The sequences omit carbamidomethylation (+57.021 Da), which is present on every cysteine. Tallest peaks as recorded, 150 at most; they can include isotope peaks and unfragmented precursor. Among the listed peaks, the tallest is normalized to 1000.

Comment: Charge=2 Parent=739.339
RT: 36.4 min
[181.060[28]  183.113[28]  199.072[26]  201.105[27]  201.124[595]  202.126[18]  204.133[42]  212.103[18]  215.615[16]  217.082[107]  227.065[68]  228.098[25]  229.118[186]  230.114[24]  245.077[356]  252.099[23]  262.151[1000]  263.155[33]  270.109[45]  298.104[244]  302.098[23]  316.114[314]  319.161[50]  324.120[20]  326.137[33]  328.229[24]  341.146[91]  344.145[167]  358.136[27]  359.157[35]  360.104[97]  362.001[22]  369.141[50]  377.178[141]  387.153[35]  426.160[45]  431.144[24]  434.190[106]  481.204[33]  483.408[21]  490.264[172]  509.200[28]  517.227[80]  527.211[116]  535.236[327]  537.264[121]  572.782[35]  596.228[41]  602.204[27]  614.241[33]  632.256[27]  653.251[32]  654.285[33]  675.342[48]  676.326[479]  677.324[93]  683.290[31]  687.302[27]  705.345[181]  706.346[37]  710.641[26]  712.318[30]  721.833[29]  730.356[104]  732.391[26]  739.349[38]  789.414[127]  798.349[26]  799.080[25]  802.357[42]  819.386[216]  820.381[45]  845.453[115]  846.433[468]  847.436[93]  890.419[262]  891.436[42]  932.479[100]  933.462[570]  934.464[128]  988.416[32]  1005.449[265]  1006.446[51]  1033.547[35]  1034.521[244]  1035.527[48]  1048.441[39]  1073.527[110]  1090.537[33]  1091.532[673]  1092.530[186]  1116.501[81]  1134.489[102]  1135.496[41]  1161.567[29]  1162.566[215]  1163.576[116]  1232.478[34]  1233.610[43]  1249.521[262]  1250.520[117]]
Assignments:
| m/z | ion |
|---|---|
| 262.151 | y2+ +SR |
| 377.178 | y3+ +N(deam) |
| 490.264 | y4+ +L |
| 676.326 | y6+ +GE |
| 789.414 | y7+ +L |
| 846.433 | y8+ +G |
| 933.462 | y9+ +S |
| 1034.521 | y10+ +T |
| 1091.532 | y11+ +G |
| 1162.566 | y12+ +A |
| 1233.610 | y13+ +A |
| 245.077 | b2+ +ED |
| 316.114 | b3+ +A |
| 387.153 | b4+ +A |
| 632.256 | b7+ +GTS |
| 802.357 | b9+ +GL |
| 988.416 | b11+ +GE |
| 1073.527 | y11-H2O+ |
| 537.264 | y11-H2O++ |
| 572.782 | y12-H2O++ |
| 227.065 | b2-H2O+ |
| 298.104 | b3-H2O+ |
| 369.141 | b4-H2O+ |
| 426.160 | b5-H2O+ |
| 527.211 | b6-H2O+ |
| 614.241 | b7-H2O+ |
| 217.082 | a2+ |
| 359.157 | a4+ |
| 201.124 | internal LN(deam)-CO |
| 212.103 | internal AGT-H2O |
| 229.118 | internal LN(deam) |
| 230.114 | internal AGT |
| 202.126 | internal LN(deam)-CO isotope |
| 263.155 | y2+ isotope |
| 677.324 | y6+ isotope |
| 847.436 | y8+ isotope |
| 934.464 | y9+ isotope |
| 1035.527 | y10+ isotope |
| 1092.530 | y11+ isotope |
| 1163.576 | y12+ isotope |
Matches:
#1 EDAAGTSGLGELN(deam)SR	99%
Chemical formula: C58H96N18O27
Calculated monoisotopic mass: 1476.6692 Da
Protein: G patch domain-containing protein 4 (GPATCH4, Q5T3I0)
Location: 266-280
Observed mass: 1476.663 Da
Residues whose order the peaks leave open: E1-D2, G10-E11, S14-R15

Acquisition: Species sampled: Homo sapiens. Conditions of this sample: run type: fraction series; material: cell lysate tryptic digest; method: 2D SCX-RP UHPLC-MS/MS, short gradients; fraction: SCX 5 mM salt step. The proteins had been digested by trypsin. The technique used to fragment the peptides was HCD.